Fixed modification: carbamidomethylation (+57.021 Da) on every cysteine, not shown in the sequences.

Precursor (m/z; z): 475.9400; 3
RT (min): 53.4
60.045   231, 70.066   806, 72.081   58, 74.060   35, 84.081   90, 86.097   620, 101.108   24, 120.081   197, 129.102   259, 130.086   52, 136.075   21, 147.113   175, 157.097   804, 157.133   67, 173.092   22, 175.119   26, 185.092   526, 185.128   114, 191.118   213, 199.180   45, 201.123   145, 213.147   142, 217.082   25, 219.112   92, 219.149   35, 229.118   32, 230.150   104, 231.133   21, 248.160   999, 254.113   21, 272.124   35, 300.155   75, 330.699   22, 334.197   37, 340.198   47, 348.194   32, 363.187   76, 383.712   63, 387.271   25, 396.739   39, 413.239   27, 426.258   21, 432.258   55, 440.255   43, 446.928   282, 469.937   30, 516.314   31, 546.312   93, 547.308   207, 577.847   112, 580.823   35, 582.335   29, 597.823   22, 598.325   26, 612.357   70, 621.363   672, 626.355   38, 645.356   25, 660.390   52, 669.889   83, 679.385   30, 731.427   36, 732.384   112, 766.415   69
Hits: {"SPSGRPIAIALDTK": "99%"}
Formula: C62H108N18O20; Error: -0.4 ppm; Matched intensity: 83%; Protein match: Pyruvate kinase (CNAG_01820, J9VX99); Organism: Cryptococcus neoformans; Neutral mass: 1424.798 Da
Assigned peaks: {"60.05": "a1", "70.07": "imm P", "74.06": "y1²⁺", "84.08": "imm K-NH3", "86.10": "imm L/I", "101.11": "imm K", "129.10": "y1-H2O", "130.09": "y1-NH3", "147.11": "y1", "157.10": "a2", "157.13": "internal IA-CO", "173.09": "y3-H2O²⁺", "185.09": "b2", "185.13": "internal IA", "201.12": "internal LD-CO", "217.08": "internal DT", "229.12": "internal LD", "230.15": "y2-H2O", "231.13": "y2-NH3", "248.16": "y2", "254.11": "b3-H2O", "272.12": "b3", "300.16": "internal ALD", "330.70": "y6²⁺", "348.19": "b7²⁺", "363.19": "y3", "383.71": "b8²⁺", "413.24": "internal IALD", "440.26": "b9²⁺", "446.93": "y13³⁺", "469.94": "precursor-H2O³⁺", "547.31": "y5", "577.85": "y11²⁺", "580.82": "b12-H2O²⁺", "612.36": "y12-H2O²⁺", "621.36": "y12²⁺", "660.39": "y6", "669.89": "y13²⁺", "731.43": "y7", "766.42": "b8"}

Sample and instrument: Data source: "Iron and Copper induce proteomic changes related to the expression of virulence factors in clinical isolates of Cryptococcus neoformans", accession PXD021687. Sample species: Cryptococcus neoformans VNI. Recorded for this sample: strain: clinical isolate 2807 (VNI); material: cytoplasmic protein extract of yeast cells; medium: minimal medium. The enzyme used for digestion was trypsin. The mass spectrometer used for acquisition was Q Exactive HF.